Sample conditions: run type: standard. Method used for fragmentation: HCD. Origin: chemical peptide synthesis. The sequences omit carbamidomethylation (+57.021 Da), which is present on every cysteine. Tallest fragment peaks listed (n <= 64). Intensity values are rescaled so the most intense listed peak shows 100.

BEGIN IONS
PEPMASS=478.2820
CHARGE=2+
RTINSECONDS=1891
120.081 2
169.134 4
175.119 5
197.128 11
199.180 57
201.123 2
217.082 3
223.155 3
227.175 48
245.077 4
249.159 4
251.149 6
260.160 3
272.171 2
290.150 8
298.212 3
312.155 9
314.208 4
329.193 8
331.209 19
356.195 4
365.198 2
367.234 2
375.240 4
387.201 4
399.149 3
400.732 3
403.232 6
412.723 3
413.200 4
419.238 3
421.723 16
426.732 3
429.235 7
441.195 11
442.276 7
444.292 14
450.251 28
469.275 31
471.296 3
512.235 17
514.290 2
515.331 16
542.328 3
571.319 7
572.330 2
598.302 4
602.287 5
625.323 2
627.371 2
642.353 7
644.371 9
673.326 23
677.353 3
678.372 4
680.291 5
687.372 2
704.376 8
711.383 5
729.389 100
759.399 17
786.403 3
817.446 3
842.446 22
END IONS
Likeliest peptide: LLSAELGPR
Reliability: 99%
Mods: none
Formula: C42H74N12O13
Calculated monoisotopic mass: 954.5498 Da
Precursor mass error: -0.4 ppm
Observed mass: 954.549 Da
Residues whose order the peaks leave open: none
Marked peaks:
175.119  y1
199.180  a2
201.123  int(LS)
227.175  b2
272.171  y2
314.208  b3
329.193  y3
356.195  y7-H2O++
365.198  y7++
367.234  b4-H2O
442.276  y4
469.275  p-H2O++
514.290  b5
571.319  y5
627.371  b6
642.353  y6
711.383  y7-H2O
729.389  y7